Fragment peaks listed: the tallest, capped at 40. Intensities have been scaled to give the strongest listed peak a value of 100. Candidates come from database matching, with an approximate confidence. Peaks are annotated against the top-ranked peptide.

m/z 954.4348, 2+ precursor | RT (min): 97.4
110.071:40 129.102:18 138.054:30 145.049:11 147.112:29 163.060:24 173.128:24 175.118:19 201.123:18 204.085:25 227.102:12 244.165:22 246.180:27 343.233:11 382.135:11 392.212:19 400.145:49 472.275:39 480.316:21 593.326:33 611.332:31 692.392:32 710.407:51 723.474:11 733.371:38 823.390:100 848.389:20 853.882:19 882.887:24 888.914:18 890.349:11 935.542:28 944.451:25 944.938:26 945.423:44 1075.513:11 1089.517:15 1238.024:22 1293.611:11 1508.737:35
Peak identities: 110.071 is imm. H; 129.102 is y1-H2O; 147.112 is y1; 227.102 is internal PE; 246.180 is y2; 382.135 is b3-H2O; 400.145 is b3; 472.275 is y4; 733.371 is y7; 823.390 is y17 2+; 848.389 is y8; 888.914 is y18 2+; 890.349 is b9; 944.451 is y9-NH3; 945.423 is p-H2O 2+; 1293.611 is y13; 1508.737 is y16
Peptide candidates:
  MMHGGTGFAGIDSSSPEVK (0.99)
Molecular formula: C80H126N22O28S2 | Theoretical neutral mass: 1906.8553 Da | Mass error: -0.2 ppm | Share of listed intensity explained: 50% | Bonds covered: 10 of 18 | Protein match: Poly(rC)-binding protein 1 (PCBP1, Q15365) | Taxon: Homo sapiens | Order not fixed by the main ion series: G4-T6, G7-A9, G10-I11, P16-E17

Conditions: Material from Homo sapiens was analysed. Experimental condition: material: colorectal tissue, microdissected cells (FFPE); clinical group: cancer. Fragmentation was carried out by HCD.